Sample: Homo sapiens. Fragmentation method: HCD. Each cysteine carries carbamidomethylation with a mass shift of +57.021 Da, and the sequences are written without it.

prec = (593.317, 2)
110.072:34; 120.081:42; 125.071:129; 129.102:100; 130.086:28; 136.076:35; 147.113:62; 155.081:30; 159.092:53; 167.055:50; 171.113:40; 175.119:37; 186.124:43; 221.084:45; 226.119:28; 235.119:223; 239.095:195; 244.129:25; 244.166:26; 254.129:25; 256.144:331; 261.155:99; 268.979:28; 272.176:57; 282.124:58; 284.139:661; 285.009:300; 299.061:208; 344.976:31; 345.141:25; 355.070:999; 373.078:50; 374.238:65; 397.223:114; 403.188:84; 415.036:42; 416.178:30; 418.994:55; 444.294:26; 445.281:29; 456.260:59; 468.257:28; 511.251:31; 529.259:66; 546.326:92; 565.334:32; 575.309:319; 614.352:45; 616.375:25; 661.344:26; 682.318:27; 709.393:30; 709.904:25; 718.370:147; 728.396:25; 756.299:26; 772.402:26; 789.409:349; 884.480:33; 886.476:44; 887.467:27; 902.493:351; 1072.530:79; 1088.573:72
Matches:
* PWIAGDTALNK - 0.99
Modifications: none
Elemental formula: C54H84N14O16
Theoretical neutral mass: 1184.6190 Da
Protein: Calcium/calmodulin-dependent protein kinase type 1D (CAMK1D, Q8IU85)
Organism: Homo sapiens
Observed mass: 1184.619 Da
What each peak is: 129.102 = y1-18 | 130.086 = y1-17 | 147.113 = y1 | 159.092 = W immonium | 244.129 = y2-17 | 256.144 = a2 | 261.155 = y2 | 284.139 = b2 | 345.141 = AGDT internal | 374.238 = y3 | 397.223 = b3 | 445.281 = y4 | 468.257 = b4 | 546.326 = y5 | 661.344 = y6 | 718.370 = y7 | 789.409 = y8 | 884.480 = y9-18 | 902.493 = y9 | 1088.573 = y10